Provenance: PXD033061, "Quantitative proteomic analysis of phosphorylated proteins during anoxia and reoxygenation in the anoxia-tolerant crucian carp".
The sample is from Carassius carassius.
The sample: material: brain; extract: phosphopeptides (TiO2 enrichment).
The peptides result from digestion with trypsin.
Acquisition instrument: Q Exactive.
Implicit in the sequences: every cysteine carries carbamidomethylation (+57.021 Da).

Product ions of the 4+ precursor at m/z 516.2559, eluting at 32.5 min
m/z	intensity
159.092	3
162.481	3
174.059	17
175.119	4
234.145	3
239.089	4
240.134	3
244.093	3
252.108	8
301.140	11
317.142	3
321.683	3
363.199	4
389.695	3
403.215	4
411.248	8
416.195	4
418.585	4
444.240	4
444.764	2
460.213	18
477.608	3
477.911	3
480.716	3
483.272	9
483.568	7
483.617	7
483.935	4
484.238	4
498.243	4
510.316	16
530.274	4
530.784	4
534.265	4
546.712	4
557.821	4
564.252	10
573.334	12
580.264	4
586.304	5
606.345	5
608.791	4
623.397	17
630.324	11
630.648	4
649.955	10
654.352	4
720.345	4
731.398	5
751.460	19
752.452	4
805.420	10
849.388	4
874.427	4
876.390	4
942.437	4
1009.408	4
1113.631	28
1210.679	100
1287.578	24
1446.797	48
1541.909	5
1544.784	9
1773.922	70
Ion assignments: 174.06 is b1, 175.12 is y1, 252.11 is internal HN, 411.25 is y3, 444.24 is y16^4+, 444.76 is y7^2+, 510.32 is y4, 564.25 is internal PSQHN, 623.40 is y5, 630.32 is y17^3+, 654.35 is y12-17^2+, 731.40 is y13^2+, 751.46 is y6, 1113.63 is y10, 1210.68 is y11, 1773.92 is y16
Call: (+42.01)-MDPSQHNPPAGHQIVHVR (prob. 0.99)
Monoisotopic mass: 2060.9963 Da | Measured neutral mass: 2060.994 Da